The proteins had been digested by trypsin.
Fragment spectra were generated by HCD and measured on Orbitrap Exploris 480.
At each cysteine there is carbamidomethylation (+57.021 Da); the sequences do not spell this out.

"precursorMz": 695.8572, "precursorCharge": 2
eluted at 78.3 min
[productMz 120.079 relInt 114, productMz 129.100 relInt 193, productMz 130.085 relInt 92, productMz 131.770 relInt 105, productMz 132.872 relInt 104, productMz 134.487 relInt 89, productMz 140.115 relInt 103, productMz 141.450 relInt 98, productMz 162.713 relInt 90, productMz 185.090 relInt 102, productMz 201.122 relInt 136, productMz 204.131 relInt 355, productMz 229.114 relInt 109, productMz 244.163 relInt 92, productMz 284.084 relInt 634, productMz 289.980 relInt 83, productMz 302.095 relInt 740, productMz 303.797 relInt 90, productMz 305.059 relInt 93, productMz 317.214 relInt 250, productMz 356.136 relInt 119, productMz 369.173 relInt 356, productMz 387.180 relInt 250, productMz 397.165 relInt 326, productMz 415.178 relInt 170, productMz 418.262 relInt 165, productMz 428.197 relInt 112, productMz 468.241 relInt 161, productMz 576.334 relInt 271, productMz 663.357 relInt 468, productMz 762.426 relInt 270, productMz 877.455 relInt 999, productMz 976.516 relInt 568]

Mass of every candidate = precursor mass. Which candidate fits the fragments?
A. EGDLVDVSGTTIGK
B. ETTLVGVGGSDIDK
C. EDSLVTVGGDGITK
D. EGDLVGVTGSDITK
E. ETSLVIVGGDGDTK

A = EGDLVDVSGTTIGK.

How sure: 0.99
What each peak is:
y2	204.131
y3	317.214
y4	418.262
y6	576.334
y7	663.357
y8	762.426
y9	877.455
y10	976.516
b3	302.095
b4	415.178
y1-H2O	129.100
y1-NH3	130.085
b3-H2O	284.084
b4-H2O	397.165
a4	387.180
internal-DL-CO	201.122
internal-DL	229.114